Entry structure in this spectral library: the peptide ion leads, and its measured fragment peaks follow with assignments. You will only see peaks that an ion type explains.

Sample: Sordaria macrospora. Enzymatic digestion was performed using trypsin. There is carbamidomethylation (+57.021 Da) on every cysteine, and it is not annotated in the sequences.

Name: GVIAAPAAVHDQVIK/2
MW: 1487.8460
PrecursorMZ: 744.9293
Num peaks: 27
129.102 5 a2
147.113 3 y1
157.097 4 b2
185.128 5 int(IA)
228.134 4 int(QV)
240.133 3 int(AAP)
260.197 3 y2
270.181 27 b3
313.224 5 a4
341.217 22 b4
384.261 9 a5
412.256 8 b5
480.219 3 int(VHDQ)
487.323 4 y4
539.306 13 y10^2+
574.823 4 y11^2+
591.287 5 int(PAAVHD)
602.349 4 y5
739.406 13 y6
838.479 6 y7
909.514 7 y8
980.546 6 y9
1002.536 3 b11
1059.590 3 y10-H2O
1077.604 100 y10
1148.640 16 y11
1219.678 14 y12
Posterior probability: 99%

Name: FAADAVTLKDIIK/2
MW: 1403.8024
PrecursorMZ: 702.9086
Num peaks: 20
120.081 100 F immonium
129.102 31 y1-H2O
130.086 21 y1-NH3
147.113 47 y1
191.118 74 a2
219.113 99 b2
258.108 26 int(AAD)
260.197 21 y2
290.149 18 b3
405.176 31 b4
476.213 20 b5
616.400 19 y5
729.487 21 y6
830.534 97 y7
929.604 47 y8
1000.643 41 y9
1032.535 31 b10
1115.660 41 y10
1145.615 18 b11
1186.707 50 y11
Posterior probability: 99%